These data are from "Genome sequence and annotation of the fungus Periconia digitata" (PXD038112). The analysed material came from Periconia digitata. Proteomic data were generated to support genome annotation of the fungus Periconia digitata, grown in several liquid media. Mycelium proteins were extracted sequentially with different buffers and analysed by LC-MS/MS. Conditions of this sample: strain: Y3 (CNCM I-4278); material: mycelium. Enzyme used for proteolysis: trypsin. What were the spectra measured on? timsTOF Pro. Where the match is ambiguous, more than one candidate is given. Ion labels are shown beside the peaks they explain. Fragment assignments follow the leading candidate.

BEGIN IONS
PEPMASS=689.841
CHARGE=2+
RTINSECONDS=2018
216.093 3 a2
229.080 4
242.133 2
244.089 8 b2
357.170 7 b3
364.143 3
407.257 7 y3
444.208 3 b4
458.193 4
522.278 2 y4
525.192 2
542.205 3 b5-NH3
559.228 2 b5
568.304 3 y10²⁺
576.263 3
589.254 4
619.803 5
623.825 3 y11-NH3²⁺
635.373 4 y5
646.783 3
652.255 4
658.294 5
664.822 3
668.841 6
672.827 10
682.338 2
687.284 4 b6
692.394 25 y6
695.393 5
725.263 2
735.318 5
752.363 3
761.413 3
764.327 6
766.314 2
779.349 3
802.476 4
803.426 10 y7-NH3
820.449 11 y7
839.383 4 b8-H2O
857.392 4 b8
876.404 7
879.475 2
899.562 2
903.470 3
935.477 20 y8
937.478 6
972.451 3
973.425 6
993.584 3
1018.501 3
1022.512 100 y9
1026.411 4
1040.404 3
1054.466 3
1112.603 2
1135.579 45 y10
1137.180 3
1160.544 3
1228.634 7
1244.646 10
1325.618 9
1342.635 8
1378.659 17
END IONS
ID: DQLSDQGIDFLK
Match probability: 99%
Mods: none | Molecular formula: C60H95N15O22 | Explained intensity: 57% | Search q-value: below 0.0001 | Source protein: MAP kinase kinase kinase (PDIGIT_LOCUS772, A0A9W4U1L4) | Stretches of unproven order: D1-Q2, F10-K12